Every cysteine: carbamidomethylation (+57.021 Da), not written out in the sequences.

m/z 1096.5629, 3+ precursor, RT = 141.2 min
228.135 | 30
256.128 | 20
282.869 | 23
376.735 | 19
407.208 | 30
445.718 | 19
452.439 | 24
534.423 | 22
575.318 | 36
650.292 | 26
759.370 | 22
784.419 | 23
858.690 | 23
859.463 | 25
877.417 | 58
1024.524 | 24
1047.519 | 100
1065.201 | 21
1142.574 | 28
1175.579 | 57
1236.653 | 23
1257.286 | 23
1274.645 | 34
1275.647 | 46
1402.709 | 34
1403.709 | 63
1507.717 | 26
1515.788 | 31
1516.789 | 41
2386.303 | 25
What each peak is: 407.208: y3, 650.292: y5, 877.417: y7, 1175.579: y10, 1274.645: y11, 1402.709: y12, 1515.788: y13, 575.318: b6, 1047.519: b11, 1142.574: b12-H2O, 228.135: internal QV, 1275.647: y11 M+1, 1516.789: y13 M+1
Assignment: IFTGGVAEQSGLQQGDALLQVQGINLQDMTR - 90%
Modified residues: none | Elemental formula: C140H231N41O48S | Mass error: +1.6 ppm | Intensity explained: 56% | Bond coverage: 9 of 30 | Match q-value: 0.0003 | Protein match: Interleukin 16 (IL16, A0A671TQB0) | Species: Sparus aurata | Precursor neutral mass: 3286.667 Da | Order not shown by the fragments: I1-V6, A7-G11, L12-L18, Q22-I24, N25-L26, Q27-D28, M29-R31

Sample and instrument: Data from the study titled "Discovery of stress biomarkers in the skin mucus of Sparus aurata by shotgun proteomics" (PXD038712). Species of origin: Sparus aurata. Conditions of this sample: material: skin mucus; treatment: hypoxia. The sample was digested using trypsin. The mass spectrometer was Q Exactive.